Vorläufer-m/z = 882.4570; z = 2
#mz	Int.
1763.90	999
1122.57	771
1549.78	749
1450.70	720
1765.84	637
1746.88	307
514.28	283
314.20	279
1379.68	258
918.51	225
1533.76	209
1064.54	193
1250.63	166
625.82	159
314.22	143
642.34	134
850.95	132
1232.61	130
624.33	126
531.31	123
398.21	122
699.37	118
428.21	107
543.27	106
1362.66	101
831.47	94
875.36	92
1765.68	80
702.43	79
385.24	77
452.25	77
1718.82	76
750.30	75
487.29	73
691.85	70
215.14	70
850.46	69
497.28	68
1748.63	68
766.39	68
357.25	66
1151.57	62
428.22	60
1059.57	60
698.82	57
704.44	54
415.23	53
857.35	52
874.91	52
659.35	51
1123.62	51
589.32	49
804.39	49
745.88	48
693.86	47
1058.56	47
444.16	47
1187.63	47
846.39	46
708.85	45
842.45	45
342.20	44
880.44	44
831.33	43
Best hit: TLVAEQGM[+15.9949]SEDTIIIK
Chance of being right: 99%
Modifications: oxidation on M8
Theoretical neutral mass: 1762.9023 Da
Share of listed intensity explained: 62%
Backbone bonds with an ion: 9 of 15
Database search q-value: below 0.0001
Precursor neutral mass: 1762.899 Da
Peak annotations: 215.14 = b2; 314.20 = b3; 357.25 = a4; 385.24 = b4; 428.21 = int. VAEQ; 514.28 = b5; 624.33 = b6-H2O; 625.82 = y11^2; 642.34 = b6; 699.37 = b7; 702.43 = y6; 766.39 = y14-H2O^2; 831.47 = y7; 846.39 = b8; 850.46 = precursor-CH4SO^2; 850.95 = precursor-CH4SO^2 M+1; 918.51 = y8; 1122.57 = y10; 1232.61 = y11-H2O; 1250.63 = y11; 1362.66 = y12-NH3; 1379.68 = y12; 1450.70 = y13; 1549.78 = y14; 1763.90 = precursor

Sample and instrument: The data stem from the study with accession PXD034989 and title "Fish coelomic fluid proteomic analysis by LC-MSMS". The sample was digested using trypsin. Note that the instrument was timsTOF Pro.